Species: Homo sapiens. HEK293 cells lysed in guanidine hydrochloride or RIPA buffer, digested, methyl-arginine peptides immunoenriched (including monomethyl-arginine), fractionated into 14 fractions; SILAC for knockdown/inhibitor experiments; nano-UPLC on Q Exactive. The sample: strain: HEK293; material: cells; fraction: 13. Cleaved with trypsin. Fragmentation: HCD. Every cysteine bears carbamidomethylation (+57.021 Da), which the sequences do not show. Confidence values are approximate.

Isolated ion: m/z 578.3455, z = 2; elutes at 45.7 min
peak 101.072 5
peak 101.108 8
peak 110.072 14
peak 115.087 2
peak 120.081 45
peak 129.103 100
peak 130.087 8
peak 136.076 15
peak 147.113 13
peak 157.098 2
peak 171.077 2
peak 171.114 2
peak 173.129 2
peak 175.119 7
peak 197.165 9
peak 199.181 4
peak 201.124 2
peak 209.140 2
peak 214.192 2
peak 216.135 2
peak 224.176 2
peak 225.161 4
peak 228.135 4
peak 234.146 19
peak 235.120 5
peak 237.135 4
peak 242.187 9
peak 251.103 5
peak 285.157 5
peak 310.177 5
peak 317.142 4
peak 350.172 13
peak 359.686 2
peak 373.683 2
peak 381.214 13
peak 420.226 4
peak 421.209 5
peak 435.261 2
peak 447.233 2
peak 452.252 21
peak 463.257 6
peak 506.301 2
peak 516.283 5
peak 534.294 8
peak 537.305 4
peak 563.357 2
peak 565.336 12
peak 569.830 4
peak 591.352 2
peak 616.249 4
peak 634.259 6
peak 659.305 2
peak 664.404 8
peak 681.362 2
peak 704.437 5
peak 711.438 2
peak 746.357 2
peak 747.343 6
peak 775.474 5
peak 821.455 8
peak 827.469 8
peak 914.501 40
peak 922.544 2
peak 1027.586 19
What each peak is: 147.113 y1+ +K | 234.146 y2+ +S | 381.214 y3+ +F | 452.252 y4+ +A | 565.336 y5+ +I | 664.404 y6+ +V | 827.469 y7+ +Y | 914.501 y8+ +S | 1027.586 y9+ +L | 242.187 b2+ +KL | 591.352 b5+ +SYV | 704.437 b6+ +I | 775.474 b7+ +A | 922.544 b8+ +F | 129.103 y1-H2O+ | 130.087 y1-NH3+ | 216.135 y2-H2O+ | 224.176 b2-H2O+ | 225.161 b2-NH3+ | 101.108 a1+ | 214.192 a2+ | 563.357 a5+ | 569.830 p-NH3++ | 173.129 int. LS-CO | 201.124 int. LS | 251.103 int. SY | 350.172 int. SYV | 463.257 int. LSYV | 120.081 F immonium | 136.076 Y immonium
Peptide: KLSYVIAFSK, 99%
Theoretical neutral mass: 1154.6699 Da
Precursor mass error: +5.6 ppm
Bond coverage: 9 of 9
Protein match: Peptide-N(4)-(N-acetyl-beta-glucosaminyl)asparagine amidase (NGLY1, Q96IV0)
Measured neutral mass: 1154.676 Da